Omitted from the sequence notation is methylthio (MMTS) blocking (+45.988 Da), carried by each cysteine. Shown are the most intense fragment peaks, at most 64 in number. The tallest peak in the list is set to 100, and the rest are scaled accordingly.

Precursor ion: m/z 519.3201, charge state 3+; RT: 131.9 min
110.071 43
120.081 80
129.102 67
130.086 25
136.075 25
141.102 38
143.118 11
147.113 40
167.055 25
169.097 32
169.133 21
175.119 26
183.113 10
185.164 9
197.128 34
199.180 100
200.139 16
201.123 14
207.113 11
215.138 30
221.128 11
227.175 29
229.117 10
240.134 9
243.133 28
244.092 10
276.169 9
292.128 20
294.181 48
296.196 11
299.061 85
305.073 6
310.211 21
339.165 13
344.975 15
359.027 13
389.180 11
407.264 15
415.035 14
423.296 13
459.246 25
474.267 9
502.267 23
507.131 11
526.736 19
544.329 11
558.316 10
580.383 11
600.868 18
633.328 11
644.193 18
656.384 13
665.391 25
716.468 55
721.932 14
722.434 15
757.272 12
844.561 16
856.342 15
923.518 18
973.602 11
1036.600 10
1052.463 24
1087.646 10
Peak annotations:
* 120.08 = imm(F)
* 129.10 = y1-H2O
* 130.09 = y1-NH3
* 147.11 = y1
* 199.18 = a2
* 227.18 = b2
* 276.17 = y2-H2O
* 294.18 = y2
* 310.21 = y5 2+
* 407.26 = y3
* 423.30 = internal-PVII
* 544.33 = y9 2+
* 600.87 = y10 2+
* 656.38 = y11-H2O 2+
* 665.39 = y11 2+
* 716.47 = y6
* 721.93 = y12 2+
* 722.43 = y12 2+ 13C
* 844.56 = y7
* 973.60 = y8
* 1036.60 = b9
* 1087.65 = y9
Proposed sequence: LLELNEKPVIIFK (firm, 99%)
Formula: C75H126N16O19
Mass error: -0.0 ppm
Share of listed intensity explained: 44%
Bond coverage: 12 of 12
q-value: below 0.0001
Protein: Protein STE50 (STE50, P25344)
Species: Saccharomyces cerevisiae

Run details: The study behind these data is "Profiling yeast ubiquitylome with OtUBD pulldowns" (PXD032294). Biological source: Saccharomyces cerevisiae. Yeast grown in YPD to mid-log phase and lysed by cryogrinding with NEM. Lysate was native or urea-denatured, then pulled down with OtUBD or control resin and eluted with glycine pH 2.5. Proteins were MMTS-alkylated, trypsin-digested and analysed by LC-MS/MS on a Q Exactive. Experimental condition: material: whole cell lysate, affinity pulldown eluate; medium: YPD; time: mid-exponential phase. The sample was digested using trypsin. Spectra from Q Exactive.